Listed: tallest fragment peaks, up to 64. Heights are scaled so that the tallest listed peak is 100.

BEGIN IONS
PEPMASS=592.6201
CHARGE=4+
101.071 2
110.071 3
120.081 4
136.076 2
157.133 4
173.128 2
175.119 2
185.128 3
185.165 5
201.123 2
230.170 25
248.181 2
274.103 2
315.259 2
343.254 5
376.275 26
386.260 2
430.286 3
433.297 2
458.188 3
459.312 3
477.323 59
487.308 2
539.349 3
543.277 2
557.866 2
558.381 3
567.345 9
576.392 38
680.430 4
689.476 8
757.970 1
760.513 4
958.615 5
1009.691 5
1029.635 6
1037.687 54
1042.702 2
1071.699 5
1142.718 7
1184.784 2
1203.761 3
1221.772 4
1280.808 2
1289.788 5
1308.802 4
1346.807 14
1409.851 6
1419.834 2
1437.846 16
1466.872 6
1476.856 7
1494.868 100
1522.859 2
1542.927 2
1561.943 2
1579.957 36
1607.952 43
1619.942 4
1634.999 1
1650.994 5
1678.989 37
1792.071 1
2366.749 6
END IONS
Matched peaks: 110.071 -> Imm-H; 157.133 -> int LA-CO; 173.128 -> int VT-CO; 185.128 -> int LA; 201.123 -> int VT; 230.170 -> tag ion; 274.103 -> int SEG; 315.259 -> a1; 343.254 -> b1; 376.275 -> y1; 430.286 -> b2; 458.188 -> int PSSEG; 459.312 -> y2-H2O; 477.323 -> y2; 539.349 -> a3; 558.381 -> y3-H2O; 567.345 -> b3; 576.392 -> y3; 680.430 -> b4; 689.476 -> y4; 760.513 -> y5; 1009.691 -> a5; 1037.687 -> b5; 1203.761 -> b7-H2O; 1221.772 -> b7; 1280.808 -> a8; 1308.802 -> b8; 1409.851 -> a9; 1419.834 -> b9-H2O; 1437.846 -> b9; 1466.872 -> a10; 1476.856 -> b10-H2O; 1494.868 -> b10; 1579.957 -> a11; 1607.952 -> b11; 1650.994 -> a12; 1678.989 -> b12; 1792.071 -> b13
Matches:
1) (tmt)-LSHLK(tmt)PSSEGLAIVTK(tmt)	99%
Modifications: a TMT 6/10/11-plex tag on the N-terminus, a TMT 6/10/11-plex tag on K5 and a TMT 6/10/11-plex tag on K16; Formula: C99[13C]12H190N23[15N]3O29; Monoisotopic mass: 2366.4506 Da; Precursor mass error: +0.3 ppm; Taxon: Homo sapiens; Measured neutral mass: 2366.451 Da; Residues whose order the peaks leave open: P6-S7

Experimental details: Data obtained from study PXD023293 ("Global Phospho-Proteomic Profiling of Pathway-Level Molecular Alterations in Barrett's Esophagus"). The sample analysed here came from Homo sapiens. Experimental condition: material: esophageal biopsy; multiplexed: Barrett's esophagus, paired adjacent normal and non-Barrett's control biopsies. Digestion was done with trypsin. Instrument used: Q Exactive HF-X. Peaks come from MaxQuant's processed lists, in which most multiply charged fragments are given as 1+.